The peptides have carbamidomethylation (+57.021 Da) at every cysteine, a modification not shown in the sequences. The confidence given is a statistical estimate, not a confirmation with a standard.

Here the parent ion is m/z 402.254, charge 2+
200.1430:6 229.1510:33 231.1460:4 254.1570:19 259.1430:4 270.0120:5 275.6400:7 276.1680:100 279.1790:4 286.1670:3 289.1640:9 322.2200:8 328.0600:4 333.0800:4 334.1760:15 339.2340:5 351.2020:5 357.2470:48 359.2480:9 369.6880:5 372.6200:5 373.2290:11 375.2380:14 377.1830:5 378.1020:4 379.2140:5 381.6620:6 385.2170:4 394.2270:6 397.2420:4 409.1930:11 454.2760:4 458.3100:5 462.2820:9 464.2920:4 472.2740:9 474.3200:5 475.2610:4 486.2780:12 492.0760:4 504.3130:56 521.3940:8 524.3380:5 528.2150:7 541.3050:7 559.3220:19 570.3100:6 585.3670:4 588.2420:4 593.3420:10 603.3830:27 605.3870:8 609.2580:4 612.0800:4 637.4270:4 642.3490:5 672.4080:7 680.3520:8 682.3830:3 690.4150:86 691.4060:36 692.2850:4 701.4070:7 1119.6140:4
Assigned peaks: 229.15 [y2 +PI] | 357.25 [y3 +K] | 504.31 [y4 +F] | 603.38 [y5 +V] | 690.42 [y6 +S] | 672.41 [b6] | 339.23 [y3-18] | 279.18 [b5-18(2+)] | 334.18 [int(SVF)] | 375.24 [int(VFK)]
Proposed peptides:
1. LSVFKPI	very strong, 99%
Mods: none; Theoretical neutral mass: 802.4953 Da; Share of listed intensity explained: 39%; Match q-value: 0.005; Observed mass: 802.493 Da; Order not shown by the fragments: none

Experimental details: The peptides result from digestion with trypsin. Mass spectrometer: timsTOF Pro.